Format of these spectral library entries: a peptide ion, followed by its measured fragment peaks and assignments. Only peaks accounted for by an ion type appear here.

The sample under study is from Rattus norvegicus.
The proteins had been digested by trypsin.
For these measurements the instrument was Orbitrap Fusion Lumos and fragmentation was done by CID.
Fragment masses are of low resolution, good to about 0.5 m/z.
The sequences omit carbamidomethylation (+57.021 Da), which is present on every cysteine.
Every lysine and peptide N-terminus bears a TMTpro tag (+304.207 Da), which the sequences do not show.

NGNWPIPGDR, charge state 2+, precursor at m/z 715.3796
419.33/14 "b1"
427.24/16 "y4-NH3"
444.33/42 "y4"
590.33/13 "b3"
654.39/38 "y6"
706.64/100 "prec-H2O++"
748.45/19 "a4"
776.40/34 "b4"
986.60/66 "b6"
987.55/14 "b6 iso1"
1255.67/33 "b9"
How sure: confident